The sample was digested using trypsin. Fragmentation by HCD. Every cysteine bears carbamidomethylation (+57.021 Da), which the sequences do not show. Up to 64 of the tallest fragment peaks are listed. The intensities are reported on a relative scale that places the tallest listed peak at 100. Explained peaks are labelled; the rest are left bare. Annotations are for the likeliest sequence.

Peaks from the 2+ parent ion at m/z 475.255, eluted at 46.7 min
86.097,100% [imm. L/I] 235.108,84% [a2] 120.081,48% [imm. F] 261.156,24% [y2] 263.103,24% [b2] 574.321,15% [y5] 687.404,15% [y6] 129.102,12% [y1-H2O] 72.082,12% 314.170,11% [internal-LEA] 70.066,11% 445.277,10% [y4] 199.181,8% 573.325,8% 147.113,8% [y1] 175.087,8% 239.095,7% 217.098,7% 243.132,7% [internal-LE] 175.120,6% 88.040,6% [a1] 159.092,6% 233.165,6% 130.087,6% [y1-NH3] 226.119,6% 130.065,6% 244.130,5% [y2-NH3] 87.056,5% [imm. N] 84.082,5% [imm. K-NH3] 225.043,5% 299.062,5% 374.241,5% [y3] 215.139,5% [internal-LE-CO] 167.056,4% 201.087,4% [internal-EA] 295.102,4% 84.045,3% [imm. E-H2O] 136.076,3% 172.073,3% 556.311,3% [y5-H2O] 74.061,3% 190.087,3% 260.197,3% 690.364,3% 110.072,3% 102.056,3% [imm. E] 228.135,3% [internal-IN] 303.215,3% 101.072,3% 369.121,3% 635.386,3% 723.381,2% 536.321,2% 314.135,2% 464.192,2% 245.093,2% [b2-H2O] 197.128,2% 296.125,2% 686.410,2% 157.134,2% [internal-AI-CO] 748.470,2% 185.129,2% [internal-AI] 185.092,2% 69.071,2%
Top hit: DFLEAINK
Posterior probability: 99%
Mods: none; Chemical formula: C43H68N10O14; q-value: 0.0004; Residues whose order the peaks leave open: D1-F2